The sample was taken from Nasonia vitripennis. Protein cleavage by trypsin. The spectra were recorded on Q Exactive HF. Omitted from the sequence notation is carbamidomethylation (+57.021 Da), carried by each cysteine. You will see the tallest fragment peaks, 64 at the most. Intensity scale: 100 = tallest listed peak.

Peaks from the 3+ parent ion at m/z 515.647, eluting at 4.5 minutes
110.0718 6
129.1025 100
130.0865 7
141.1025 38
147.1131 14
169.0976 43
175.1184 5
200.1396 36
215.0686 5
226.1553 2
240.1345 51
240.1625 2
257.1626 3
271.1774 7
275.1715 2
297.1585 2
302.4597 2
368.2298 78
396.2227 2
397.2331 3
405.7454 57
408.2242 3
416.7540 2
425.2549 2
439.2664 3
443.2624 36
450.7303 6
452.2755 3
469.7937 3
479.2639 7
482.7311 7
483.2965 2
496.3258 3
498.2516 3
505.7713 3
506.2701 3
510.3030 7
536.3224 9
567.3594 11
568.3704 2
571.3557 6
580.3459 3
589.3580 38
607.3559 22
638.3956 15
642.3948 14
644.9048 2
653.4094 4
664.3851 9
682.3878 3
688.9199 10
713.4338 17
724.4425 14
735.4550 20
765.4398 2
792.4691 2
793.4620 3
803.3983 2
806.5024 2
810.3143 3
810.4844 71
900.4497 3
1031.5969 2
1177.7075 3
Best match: PAAKPAAKPAAKPAQK [0.99]
Modified residues: none
Chemical formula: C70H121N21O18
Share of listed intensity explained: 85%
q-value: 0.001
From protein: Large ribosomal subunit protein uL23 N-terminal domain-containing protein (100119686, A0A7M7M2D1)
Location: 64-79
Protein's organism: Nasonia vitripennis
Stretches of unproven order: P5-A6, P13-A14
Fragment assignments: {"129.1025": "y1-H2O", "368.2298": "b4", "810.4844": "y8", "405.7454": "y8++", "240.1345": "b3", "169.0976": "b2", "589.3580": "y12++", "141.1025": "a2", "200.1396": "int AK", "443.2624": "y4", "607.3559": "b7", "735.4550": "b8", "713.4338": "y7", "642.3948": "y6", "724.4425": "y15++", "147.1131": "y1", "688.9199": "y14++", "536.3224": "b6", "130.0865": "y1-NH3", "271.1774": "int AAK", "571.3557": "y5", "653.4094": "y13++", "469.7937": "y9++", "397.2331": "y8-NH3++", "257.1626": "y2-H2O", "452.2755": "b10++", "793.4620": "y8-NH3", "1177.7075": "y12", "416.7540": "b9++", "425.2549": "y4-H2O", "483.2965": "y15+++", "297.1585": "int PAQ", "275.1715": "y2", "226.1553": "int KP"}